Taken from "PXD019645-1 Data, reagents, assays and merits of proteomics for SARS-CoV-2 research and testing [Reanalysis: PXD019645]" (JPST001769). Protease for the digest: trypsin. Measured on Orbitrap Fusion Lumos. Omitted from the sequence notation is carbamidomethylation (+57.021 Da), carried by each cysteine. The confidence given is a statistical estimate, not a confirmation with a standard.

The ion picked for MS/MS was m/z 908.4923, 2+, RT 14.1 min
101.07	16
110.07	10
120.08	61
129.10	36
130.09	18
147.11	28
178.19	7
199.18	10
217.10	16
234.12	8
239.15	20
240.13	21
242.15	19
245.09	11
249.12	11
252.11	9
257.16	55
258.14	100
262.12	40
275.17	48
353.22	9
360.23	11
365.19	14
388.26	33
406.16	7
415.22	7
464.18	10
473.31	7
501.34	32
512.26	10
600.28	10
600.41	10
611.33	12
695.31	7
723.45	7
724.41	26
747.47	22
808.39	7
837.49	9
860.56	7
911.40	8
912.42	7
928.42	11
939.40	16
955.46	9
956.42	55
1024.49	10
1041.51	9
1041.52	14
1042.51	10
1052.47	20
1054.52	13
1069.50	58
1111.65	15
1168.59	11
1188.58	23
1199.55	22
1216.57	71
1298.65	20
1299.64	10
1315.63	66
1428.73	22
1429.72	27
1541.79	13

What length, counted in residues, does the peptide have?
15 residues long.

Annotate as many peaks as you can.
y1 (147.11); y2 (275.17); y3 (388.26); y4 (501.34); y5 (600.41); y6 (747.47); y7 (860.56); y9 (1111.65); b2 (262.12); b4 (464.18); b8 (956.42); b9 (1069.50); b10 (1216.57); b11 (1315.63); b12 (1428.73); b13 (1541.79); y1-H2O (129.10); y1-NH3 (130.09); y2-H2O (257.16); y2-NH3 (258.14); b2-NH3 (245.09); b8-NH3 (939.40); b9-NH3 (1052.47); b10-NH3 (1199.55); b10-NH3++ (600.28); a2 (234.12); a8 (928.42); a9 (1041.51); a10 (1188.58); internal QL (242.15); internal NH (252.11); internal LFV (360.23); internal LNH (365.19); internal LFVL (473.31); internal NHLF (512.26); imm Q (101.07); imm H (110.07); imm F (120.08); a9 isotope (1042.51)

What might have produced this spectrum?
FNSDQLNHLFVLIQK
Reliability: 99%

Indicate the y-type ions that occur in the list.
y1, y2, y3, y4, y5, y6, y7 and y9.